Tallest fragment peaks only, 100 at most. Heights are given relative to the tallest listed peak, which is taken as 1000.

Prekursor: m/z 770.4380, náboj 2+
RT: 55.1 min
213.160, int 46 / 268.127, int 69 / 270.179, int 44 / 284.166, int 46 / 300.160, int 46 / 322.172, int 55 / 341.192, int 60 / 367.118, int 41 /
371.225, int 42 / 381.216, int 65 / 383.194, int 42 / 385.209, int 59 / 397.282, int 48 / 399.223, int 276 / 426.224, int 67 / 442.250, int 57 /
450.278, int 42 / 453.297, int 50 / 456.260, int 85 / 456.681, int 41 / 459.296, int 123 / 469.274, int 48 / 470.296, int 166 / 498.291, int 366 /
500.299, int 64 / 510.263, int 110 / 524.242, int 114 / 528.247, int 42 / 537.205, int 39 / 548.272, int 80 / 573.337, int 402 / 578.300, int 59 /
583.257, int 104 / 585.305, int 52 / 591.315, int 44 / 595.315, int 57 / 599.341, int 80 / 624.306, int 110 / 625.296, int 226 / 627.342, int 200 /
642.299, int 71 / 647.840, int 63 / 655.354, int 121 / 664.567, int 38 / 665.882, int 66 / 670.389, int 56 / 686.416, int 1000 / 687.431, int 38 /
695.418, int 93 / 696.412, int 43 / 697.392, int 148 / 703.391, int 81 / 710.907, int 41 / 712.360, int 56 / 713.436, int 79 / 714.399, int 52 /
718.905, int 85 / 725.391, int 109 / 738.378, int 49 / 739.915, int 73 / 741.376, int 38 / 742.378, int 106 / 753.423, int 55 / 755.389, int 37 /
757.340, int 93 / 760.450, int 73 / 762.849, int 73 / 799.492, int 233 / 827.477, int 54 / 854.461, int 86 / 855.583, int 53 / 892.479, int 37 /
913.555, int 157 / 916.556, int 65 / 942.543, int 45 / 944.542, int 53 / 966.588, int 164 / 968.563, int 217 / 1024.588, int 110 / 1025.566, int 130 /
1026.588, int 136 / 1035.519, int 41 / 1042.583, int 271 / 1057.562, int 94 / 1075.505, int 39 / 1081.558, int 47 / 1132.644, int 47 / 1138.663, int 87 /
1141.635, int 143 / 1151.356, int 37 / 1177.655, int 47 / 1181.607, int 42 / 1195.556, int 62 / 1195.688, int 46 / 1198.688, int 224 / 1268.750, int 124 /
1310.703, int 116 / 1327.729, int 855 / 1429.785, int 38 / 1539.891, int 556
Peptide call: VIGEVSVPEAILDAK (confidence 50%); else VIGVESVPEAILDAK (confidence 25%)
These differ by one swap of neighbours.
Matched peaks, assuming the first: 1042.58 y10; 1141.64 y11; 1327.73 y13; 213.16 b2; 270.18 b3; 399.22 b4; 498.29 b5; 469.27 y9-H2O^2+; 1025.57 y10-NH3; 627.34 y12-NH3^2+; 1310.70 y13-NH3; 655.35 y13-H2O^2+; 381.22 b4-H2O; 892.48 b9-H2O; 371.23 a4; 470.30 a5

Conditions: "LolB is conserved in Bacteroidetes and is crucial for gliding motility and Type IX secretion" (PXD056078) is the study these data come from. This sample is of Flavobacterium johnsoniae origin. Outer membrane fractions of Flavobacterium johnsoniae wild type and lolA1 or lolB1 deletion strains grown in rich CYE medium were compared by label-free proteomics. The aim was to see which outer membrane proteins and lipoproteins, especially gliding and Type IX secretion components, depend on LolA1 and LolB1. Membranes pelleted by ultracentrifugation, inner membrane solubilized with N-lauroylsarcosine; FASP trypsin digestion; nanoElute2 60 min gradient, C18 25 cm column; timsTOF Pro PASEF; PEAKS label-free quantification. The sample was digested using trypsin. The measurements were made on timsTOF Pro.